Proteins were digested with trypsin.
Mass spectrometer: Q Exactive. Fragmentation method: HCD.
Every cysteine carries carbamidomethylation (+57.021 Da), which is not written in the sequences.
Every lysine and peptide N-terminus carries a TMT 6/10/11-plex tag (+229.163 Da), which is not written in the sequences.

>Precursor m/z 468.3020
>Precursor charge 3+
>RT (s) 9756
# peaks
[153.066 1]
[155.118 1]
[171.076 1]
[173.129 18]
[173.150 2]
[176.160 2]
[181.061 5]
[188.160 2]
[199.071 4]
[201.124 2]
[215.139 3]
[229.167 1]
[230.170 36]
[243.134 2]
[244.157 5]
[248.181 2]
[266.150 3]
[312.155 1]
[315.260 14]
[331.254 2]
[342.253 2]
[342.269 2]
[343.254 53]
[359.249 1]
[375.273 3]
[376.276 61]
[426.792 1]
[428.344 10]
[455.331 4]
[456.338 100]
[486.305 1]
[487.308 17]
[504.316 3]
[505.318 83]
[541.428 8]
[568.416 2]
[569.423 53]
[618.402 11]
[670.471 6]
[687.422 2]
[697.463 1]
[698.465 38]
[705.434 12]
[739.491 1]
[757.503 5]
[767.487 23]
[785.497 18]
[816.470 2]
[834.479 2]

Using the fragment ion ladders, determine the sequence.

The precursor at m/z 468.3020, charge 3+, has a neutral mass of 1401.884 Da.

Reading from the C-terminal end, the y series starts at water plus a proton (19.018):
y1 376.276: +357.258 = K(+229.16)
y2 505.318: +129.042 = E
y3 618.402: +113.084 = L/I
y4 705.434: +87.032 = S
y5 834.479: +129.045 = E
Remainder from the last y ion to MH+: 568.41 = a gap, left open

Here is the b series, read from the N-terminus and starting from a proton (1.007):
b1 343.254: +342.247 = L/I with the terminal +229.16
b2 456.338: +113.084 = L/I
b3 569.423: +113.085 = L/I
b4 698.465: +129.042 = E
b5 785.497: +87.032 = S
From the final b ion to the whole peptide (MH+ minus water): 599.38 = a gap, left open

The peptide in the match is LLIESLEK, at 1401.885 Da by calculation. Telling L from I takes more than these masses.

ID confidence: firm
Fragment ions:
173.129  internal SL-28
201.124  internal SL
215.139  internal IE-28
230.170  whole tag
243.134  internal IE
244.157  y2-18(2+)
315.260  a1
343.254  b1
359.249  y1-17
376.276  y1
428.344  a2
456.338  b2
487.308  y2-18
505.318  y2
541.428  a3
569.423  b3
618.402  y3
670.471  a4
687.422  y4-18
698.465  b4
705.434  y4
757.503  a5
767.487  b5-18
785.497  b5
816.470  y5-18
834.479  y5